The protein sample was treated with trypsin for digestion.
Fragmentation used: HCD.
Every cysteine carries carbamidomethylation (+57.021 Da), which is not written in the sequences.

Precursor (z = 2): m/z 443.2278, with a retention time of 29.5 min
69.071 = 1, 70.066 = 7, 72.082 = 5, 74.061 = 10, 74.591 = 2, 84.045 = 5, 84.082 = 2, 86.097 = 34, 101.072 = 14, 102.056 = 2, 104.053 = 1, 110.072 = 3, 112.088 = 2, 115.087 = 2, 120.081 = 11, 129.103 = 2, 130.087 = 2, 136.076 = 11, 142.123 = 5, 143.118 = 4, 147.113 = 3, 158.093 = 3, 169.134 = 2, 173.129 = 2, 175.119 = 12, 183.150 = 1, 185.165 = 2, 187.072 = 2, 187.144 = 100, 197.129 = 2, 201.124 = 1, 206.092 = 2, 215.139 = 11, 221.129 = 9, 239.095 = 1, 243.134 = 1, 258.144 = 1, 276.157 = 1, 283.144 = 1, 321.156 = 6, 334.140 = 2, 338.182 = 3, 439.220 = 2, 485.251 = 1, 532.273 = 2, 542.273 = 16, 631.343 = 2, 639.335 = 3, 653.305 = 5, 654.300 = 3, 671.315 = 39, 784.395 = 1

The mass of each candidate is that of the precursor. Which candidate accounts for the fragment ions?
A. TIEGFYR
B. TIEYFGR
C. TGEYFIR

A

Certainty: 0.99
Identified fragments: a1 = 74.06, Imm-E-18 = 84.05, Imm-L/I = 86.10, Imm-E = 102.06, Imm-R-17 = 112.09, Imm-F = 120.08, Imm-Y = 136.08, y1-17 = 158.09, y1 = 175.12, int. EG = 187.07, a2 = 187.14, b2-18 = 197.13, b2 = 215.14, int. IE = 243.13, y2-17 = 321.16, int. EGF = 334.14, y2 = 338.18, y3 = 485.25, y4 = 542.27, y5-18 = 653.31, y5 = 671.32, y6 = 784.40